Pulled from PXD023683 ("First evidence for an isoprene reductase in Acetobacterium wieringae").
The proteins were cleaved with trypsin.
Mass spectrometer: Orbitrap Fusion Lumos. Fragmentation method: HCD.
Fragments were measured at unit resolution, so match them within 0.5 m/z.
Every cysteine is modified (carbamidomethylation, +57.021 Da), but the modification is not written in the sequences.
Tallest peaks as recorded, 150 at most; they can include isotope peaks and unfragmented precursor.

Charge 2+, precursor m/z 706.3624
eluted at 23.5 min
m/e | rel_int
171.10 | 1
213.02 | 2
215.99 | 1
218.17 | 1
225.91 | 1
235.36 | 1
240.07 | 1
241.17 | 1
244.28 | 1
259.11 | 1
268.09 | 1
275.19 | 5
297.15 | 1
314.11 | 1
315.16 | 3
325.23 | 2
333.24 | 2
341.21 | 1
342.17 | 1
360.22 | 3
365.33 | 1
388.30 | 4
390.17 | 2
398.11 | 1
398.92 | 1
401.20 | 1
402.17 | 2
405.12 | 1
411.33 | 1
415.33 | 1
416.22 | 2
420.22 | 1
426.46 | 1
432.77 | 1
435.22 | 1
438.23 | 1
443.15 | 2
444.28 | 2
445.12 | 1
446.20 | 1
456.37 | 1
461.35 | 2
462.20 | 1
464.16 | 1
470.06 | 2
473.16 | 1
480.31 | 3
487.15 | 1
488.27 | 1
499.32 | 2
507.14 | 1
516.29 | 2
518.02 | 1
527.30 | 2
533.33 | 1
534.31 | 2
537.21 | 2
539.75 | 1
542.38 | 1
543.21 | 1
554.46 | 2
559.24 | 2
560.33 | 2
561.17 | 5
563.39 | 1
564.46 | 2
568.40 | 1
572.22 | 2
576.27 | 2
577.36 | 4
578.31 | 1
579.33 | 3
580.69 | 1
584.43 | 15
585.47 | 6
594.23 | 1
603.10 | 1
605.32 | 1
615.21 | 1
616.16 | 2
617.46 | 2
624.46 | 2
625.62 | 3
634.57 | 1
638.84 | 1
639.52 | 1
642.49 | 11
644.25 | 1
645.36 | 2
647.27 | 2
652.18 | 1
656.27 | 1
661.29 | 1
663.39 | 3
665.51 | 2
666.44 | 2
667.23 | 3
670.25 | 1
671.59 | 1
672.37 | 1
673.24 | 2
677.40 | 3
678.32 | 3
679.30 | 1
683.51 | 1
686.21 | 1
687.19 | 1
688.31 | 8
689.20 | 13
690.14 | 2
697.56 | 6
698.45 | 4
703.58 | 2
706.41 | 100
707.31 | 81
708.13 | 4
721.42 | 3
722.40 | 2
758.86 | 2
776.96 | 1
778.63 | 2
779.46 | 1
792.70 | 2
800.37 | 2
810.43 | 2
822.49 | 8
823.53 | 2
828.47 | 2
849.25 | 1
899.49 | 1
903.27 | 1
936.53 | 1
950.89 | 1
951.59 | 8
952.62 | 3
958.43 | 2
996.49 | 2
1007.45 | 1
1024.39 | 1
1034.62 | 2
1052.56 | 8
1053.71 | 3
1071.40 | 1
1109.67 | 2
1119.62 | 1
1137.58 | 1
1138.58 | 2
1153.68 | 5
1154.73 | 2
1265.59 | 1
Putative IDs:
- GSNTTETHPVIGAK (prob. 99%)
PTMs: none
Molecular formula: C59H98N18O22
Monoisotopic mass: 1410.7103 Da
Precursor mass error: -0.0 ppm
Cleavages seen: 10 of 13
Observed mass: 1410.710 Da
Residues the ladder does not order: G1-N3, P9-V10
Peak labels: 218.17 = y2, 275.19 = y3, 388.30 = y4, 584.43 = y6, 721.42 = y7, 822.49 = y8, 951.59 = y9, 1052.56 = y10, 1153.68 = y11, 577.36 = y11++, 259.11 = b3, 360.22 = b4, 461.35 = b5, 828.47 = b8, 1024.39 = b10, 1137.58 = b11, 1265.59 = b13, 1034.62 = y10-H2O, 342.17 = b4-H2O, 443.15 = b5-H2O, 572.22 = b6-H2O, 810.43 = b8-H2O, 1007.45 = b10-NH3, 1119.62 = b11-H2O, 697.56 = precursor-H2O++, 585.47 = y6 isotope, 823.53 = y8 isotope, 952.62 = y9 isotope, 1053.71 = y10 isotope, 1154.73 = y11 isotope